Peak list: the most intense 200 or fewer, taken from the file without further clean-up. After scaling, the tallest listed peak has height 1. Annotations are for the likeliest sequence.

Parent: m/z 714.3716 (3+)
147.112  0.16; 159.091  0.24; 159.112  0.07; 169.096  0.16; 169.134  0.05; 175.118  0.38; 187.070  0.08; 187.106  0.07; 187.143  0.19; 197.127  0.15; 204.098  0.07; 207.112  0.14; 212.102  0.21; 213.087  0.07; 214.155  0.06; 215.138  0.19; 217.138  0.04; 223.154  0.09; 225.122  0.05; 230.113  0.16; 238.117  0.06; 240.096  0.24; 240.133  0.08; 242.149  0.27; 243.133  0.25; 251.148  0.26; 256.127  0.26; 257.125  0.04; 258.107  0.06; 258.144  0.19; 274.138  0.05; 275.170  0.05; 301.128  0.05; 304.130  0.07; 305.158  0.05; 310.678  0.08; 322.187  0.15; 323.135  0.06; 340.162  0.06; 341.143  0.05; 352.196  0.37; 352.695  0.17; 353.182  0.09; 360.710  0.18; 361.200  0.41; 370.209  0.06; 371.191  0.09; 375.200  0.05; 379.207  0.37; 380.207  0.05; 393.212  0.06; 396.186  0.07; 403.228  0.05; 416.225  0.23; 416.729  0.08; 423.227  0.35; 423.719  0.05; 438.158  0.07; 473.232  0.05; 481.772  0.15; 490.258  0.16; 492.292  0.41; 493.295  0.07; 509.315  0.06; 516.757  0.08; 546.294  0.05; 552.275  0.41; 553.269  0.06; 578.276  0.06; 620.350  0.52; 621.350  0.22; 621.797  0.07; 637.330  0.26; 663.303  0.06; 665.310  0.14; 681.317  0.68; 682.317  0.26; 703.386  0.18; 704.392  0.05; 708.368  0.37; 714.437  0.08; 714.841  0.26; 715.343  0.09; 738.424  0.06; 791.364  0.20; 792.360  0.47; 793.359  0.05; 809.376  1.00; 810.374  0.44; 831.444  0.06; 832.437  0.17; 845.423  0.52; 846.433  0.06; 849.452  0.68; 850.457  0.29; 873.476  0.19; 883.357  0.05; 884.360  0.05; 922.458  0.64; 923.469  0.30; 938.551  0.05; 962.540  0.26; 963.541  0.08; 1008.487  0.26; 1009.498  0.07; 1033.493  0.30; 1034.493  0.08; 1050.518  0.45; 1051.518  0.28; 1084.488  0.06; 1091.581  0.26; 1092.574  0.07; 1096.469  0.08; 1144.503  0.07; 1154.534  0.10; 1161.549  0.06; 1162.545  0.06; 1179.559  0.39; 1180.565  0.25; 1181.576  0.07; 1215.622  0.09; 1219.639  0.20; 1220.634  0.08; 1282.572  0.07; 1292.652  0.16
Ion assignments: y1 175.118 | QT-18 internal 212.102 | LQ-28 internal 214.155 | LE-28 internal 215.138 | a2 223.154 | LE-18 internal 225.122 | QT internal 230.113 | EQ-18 internal 240.096 | LQ internal 242.149 | LE internal 243.133 | b2 251.148 | EQ internal 258.107 | y2-17 305.158 | b5^2+ 310.678 | y2 322.187 | b6-18^2+ 352.196 | b6-18^2+ isotope 352.695 | QLE-18 internal 353.182 | b6^2+ 361.200 | QLQ internal 370.209 | QLE internal 371.191 | b3 379.207 | b3 isotope 380.207 | y6-18^2+ 396.186 | b7-18^2+ 416.225 | b7-18^2+ isotope 416.729 | b8^2+ 481.772 | b4 492.292 | b4 isotope 493.295 | y8-18^2+ 516.757 | b9^2+ 546.294 | y4 552.275 | b5 620.350 | b5 isotope 621.350 | y5-18 663.303 | y5 681.317 | y5 isotope 682.317 | b6-18 703.386 | b6-18 isotope 704.392 | precursor-18^3+ 708.368 | y6-18 791.364 | y6 809.376 | y6 isotope 810.374 | b7-18 831.444 | b7 849.452 | b7 isotope 850.457 | y7 922.458 | b8 962.540 | b8 isotope 963.541 | y8-17 1033.493 | y8-17 isotope 1034.493 | y8 1050.518 | y8 isotope 1051.518 | b9 1091.581 | y9-18 1161.549 | y9-18 isotope 1162.545 | y9 1179.559 | y9 isotope 1180.565 | y9 2nd isotope 1181.576 | b10 1219.639 | b10 isotope 1220.634 | y10 1292.652
First choice: HLQLQTQLEQLQEETFR
Conf.: 0.99
Mods: none
Chemical formula: C93H149N27O31
Mass error: +0.8 ppm
Share of listed intensity explained: 66%
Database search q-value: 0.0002
Residues the ladder does not order: H1-L2, E14-T15

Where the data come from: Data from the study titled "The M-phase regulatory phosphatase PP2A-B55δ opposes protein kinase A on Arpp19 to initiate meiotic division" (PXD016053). Sample: Xenopus laevis. Proteins trypsin-digested overnight, desalted on ZipTip C18; nanoLC (50 cm PepMap C18, 98 min gradient) on Q Exactive Plus, full scan 70,000 resolution, HCD Top20 data-dependent MS/MS. Protein digestion was performed with trypsin. Instrument for these spectra: Q Exactive Plus.